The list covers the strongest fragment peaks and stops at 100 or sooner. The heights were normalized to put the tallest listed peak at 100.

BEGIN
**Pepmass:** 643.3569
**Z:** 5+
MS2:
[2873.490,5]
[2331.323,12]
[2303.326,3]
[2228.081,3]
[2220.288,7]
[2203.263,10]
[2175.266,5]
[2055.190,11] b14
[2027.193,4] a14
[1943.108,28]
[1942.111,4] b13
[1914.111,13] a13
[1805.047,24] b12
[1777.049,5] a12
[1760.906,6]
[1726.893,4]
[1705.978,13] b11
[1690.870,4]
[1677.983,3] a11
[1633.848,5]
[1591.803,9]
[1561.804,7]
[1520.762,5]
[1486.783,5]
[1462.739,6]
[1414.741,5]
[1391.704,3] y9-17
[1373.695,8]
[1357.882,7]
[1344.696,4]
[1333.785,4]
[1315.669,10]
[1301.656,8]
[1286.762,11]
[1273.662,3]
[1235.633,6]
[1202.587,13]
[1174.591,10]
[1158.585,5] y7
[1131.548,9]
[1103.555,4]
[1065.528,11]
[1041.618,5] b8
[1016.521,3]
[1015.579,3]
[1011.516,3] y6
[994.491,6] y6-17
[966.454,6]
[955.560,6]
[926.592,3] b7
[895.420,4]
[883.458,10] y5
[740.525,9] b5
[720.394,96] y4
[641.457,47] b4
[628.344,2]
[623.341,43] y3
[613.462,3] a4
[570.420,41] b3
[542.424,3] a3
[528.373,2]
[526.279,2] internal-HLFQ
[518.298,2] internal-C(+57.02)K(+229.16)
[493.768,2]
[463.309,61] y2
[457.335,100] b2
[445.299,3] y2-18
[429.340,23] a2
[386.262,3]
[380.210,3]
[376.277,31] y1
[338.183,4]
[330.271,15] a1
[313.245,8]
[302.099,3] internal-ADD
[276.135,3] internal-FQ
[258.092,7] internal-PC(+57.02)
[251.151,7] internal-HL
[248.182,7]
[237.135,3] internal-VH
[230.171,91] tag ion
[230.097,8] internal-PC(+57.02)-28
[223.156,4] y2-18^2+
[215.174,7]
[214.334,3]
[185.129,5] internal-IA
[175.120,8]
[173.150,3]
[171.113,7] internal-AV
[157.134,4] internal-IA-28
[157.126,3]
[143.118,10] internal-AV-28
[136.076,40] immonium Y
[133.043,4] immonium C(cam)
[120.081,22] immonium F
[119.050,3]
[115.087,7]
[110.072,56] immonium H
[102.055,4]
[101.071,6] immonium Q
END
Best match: K(+229.16)VIAVADDFC(+57.02)K(+229.16)VHLFQYPC(+57.02)SK(+229.16)
P(correct): 0.55
Competing matches: (+229.16)-KVIAVADDFC(+57.02)K(+229.16)VHLFQYPC(+57.02)SK(+229.16), probability 0.40
Too few site-determining ions to place the modification firmly.
Protein: Echinoderm microtubule-associated protein-like 4 (EML4, Q9HC35)
Location: 802-822
Observed mass: 3211.748 Da

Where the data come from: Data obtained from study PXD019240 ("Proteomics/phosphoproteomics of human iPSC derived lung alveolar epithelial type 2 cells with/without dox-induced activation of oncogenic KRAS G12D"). The biological material was derived from Homo sapiens. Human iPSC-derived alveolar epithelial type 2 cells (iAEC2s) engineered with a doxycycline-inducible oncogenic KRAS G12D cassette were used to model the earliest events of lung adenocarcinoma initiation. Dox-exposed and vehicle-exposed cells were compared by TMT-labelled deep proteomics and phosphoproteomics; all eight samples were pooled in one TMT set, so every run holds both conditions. The sample: strain: iPSC line with NKX2-1 GFP and SFTPC tdTomato reporters; material: iPSC-derived alveolar epithelial type 2 cells; genotype: doxycycline-inducible KRAS G12D in AAVS1; extract: whole proteome; tmt mix: doxycycline vs vehicle. Protease used: trypsin. Acquired on Q Exactive HF-X. Charge deconvolution was applied to those fragments whose charge was readable.